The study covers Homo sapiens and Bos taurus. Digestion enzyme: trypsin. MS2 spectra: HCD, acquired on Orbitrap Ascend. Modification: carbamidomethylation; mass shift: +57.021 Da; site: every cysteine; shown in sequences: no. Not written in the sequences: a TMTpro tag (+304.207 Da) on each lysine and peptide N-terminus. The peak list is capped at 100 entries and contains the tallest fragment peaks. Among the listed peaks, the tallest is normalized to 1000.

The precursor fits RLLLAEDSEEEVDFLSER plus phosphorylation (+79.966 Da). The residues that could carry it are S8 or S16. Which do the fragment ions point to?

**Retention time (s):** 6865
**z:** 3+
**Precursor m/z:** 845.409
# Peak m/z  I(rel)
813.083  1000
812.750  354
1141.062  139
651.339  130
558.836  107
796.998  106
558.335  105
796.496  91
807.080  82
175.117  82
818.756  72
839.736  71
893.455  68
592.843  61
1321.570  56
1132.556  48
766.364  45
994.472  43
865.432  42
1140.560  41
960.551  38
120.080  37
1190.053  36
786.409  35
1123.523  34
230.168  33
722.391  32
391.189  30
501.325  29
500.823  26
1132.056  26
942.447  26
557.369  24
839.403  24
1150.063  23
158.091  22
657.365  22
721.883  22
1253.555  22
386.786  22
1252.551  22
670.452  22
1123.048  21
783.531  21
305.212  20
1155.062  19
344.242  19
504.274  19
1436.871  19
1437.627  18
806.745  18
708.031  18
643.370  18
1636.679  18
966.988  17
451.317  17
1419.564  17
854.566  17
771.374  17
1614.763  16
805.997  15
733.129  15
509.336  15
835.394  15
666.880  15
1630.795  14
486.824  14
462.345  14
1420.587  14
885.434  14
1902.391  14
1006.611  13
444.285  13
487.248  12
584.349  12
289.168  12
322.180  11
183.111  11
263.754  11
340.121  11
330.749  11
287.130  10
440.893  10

RLLLAEDS(ph)EEEVDFLSER, modified at S8. It is S8, and not S16, that fits y5 at 651.339, y6 at 766.364 and y8 at 994.472.

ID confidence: 99%
Peak assignments: 120.080 [imm(F)]; 158.091 [y1-NH3]; 175.117 [y1]; 287.130 [y2-NH3]; 305.212 [tag ion]; 344.242 [b3²⁺]; 391.189 [y3]; 487.248 [y4-NH3]; 500.823 [b6²⁺]; 501.325 [b6²⁺ iso1]; 504.274 [y4]; 557.369 [b2-NH3]; 558.335 [b7²⁺]; 558.836 [b7²⁺ iso1]; 592.843 [b8-H3PO4²⁺]; 651.339 [y5]; 657.365 [b9-H3PO4²⁺]; 670.452 [b3-NH3]; 721.883 [b10-H3PO4²⁺]; 722.391 [b10-H3PO4²⁺ iso1]; 766.364 [y6]; 783.531 [b4-NH3]; 786.409 [b11-H3PO4²⁺]; 812.750 [precursor-H3PO4³⁺]; 813.083 [precursor-H3PO4³⁺ iso1]; 835.394 [b11²⁺]; 839.403 [precursor-H2O³⁺]; 839.736 [precursor-NH3³⁺]; 854.566 [b5-NH3]; 865.432 [y7]; 893.455 [b13-H3PO4²⁺]; 942.447 [b13²⁺]; 966.988 [b14-H3PO4²⁺]; 994.472 [y8]; 1123.523 [y9]; 1252.551 [y10]; 1253.555 [y10 iso1]; 1321.570 [y11-H3PO4]; 1419.564 [y11]; 1636.679 [y14-H3PO4]